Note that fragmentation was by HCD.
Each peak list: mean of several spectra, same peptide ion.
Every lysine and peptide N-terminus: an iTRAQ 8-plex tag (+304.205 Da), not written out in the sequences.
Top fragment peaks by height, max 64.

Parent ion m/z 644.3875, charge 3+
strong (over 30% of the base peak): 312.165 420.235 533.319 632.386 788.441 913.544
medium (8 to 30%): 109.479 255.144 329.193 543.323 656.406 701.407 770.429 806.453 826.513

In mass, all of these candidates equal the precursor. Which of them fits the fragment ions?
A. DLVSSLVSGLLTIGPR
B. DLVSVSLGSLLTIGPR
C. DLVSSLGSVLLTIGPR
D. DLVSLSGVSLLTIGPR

A, that is, DLVSSLVSGLLTIGPR. b and y ions matched to peaks: 9 for A, 7 for B, 7 for C and 6 for D.

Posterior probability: 99%
Identified fragments: 533.319 -> b2; 420.235 -> b1; 788.441 -> b5-H2O; 913.544 -> y9; 632.386 -> b3; 312.165 -> y3-NH3; 806.453 -> b5; 543.323 -> y5; 701.407 -> b4-H2O; 329.193 -> y3; 826.513 -> y8; 656.406 -> y6; 255.144 -> y2-NH3